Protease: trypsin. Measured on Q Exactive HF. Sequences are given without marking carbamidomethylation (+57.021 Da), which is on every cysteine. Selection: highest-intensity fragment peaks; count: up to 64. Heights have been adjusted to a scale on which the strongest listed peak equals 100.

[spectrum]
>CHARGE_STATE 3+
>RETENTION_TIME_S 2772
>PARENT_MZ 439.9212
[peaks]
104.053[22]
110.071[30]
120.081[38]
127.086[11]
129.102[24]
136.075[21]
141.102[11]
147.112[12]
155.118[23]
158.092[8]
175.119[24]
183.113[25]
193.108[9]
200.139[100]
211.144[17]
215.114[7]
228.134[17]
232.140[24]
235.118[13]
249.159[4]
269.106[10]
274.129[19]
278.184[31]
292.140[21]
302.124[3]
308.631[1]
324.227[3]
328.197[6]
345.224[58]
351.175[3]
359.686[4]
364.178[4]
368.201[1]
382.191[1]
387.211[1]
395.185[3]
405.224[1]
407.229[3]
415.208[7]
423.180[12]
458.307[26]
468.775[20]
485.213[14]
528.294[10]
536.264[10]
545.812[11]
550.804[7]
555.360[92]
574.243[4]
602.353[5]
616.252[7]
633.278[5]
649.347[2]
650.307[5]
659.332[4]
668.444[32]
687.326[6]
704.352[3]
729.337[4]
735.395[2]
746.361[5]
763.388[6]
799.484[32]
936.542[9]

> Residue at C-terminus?
Arginine (R).

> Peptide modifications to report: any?
None to report.

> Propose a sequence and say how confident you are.
NLGPHMLPLIGR
Reliability: 99%
Not ruled out: none

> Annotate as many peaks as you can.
{"200.139": "a2", "555.360": "y5", "345.224": "y3", "799.484": "y7", "668.444": "y6", "278.184": "y5++", "110.071": "Imm-H", "458.307": "y4", "175.119": "y1", "232.140": "y2", "104.053": "Imm-M", "292.140": "int. GPH", "468.775": "y8++", "228.134": "b2", "211.144": "int. LP", "235.118": "int. PH", "423.180": "int. GPHM", "545.812": "y10++", "269.106": "int. HM", "936.542": "y8", "158.092": "y1-NH3", "215.114": "y2-NH3", "763.388": "b7", "328.197": "y3-NH3", "746.361": "b7-NH3", "602.353": "y11++", "650.307": "b6", "633.278": "b6-NH3", "324.227": "int. LPL", "735.395": "a7", "405.224": "int. LGPH", "382.191": "int. HML"}

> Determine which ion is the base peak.
The ion a2 accounts for m/z 200.139: the first 2 residues (NL), charge 1+, minus CO.

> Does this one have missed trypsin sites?
The peptide contains none.

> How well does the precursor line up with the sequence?
From the calculated m/z, 439.9202, an error of +2.3 ppm follows.